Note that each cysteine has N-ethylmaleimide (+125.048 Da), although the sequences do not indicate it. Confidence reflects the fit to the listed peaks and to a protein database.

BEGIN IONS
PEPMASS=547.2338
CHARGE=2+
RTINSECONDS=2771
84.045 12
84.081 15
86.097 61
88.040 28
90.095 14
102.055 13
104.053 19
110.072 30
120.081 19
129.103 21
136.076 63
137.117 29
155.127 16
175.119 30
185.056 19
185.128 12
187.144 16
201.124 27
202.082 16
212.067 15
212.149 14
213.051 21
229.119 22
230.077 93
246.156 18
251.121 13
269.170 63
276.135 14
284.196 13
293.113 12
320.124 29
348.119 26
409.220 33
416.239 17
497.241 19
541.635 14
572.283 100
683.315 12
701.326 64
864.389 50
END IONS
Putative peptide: DNYEYYAR [99%]
Modifications: none
Theoretical neutral mass: 1092.4512 Da
Bond coverage: 6 of 7
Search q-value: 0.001
Protein's organism: Drosophila melanogaster
Precursor neutral mass: 1092.453 Da
Fragment ions: imm E-H2O (84.045); a1+ (88.040); imm E (102.055); imm Y (136.076); y1+ (175.119); a2+ (202.082); b2-H2O+ (212.067); b2-NH3+ (213.051); b2+ (230.077); y2+ (246.156); YE internal (293.113); y3+ (409.220); y4+ (572.283); y5-H2O+ (683.315); y5+ (701.326); y6+ (864.389)

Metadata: The biological source of the sample is Drosophila melanogaster. Sample conditions: strain: S2R+; material: cells; silac mix: Hakai knockdown (heavy) vs lacZ control knockdown (light), forward. The protease here was trypsin. The spectra come from Q Exactive Plus, and fragmentation was by HCD.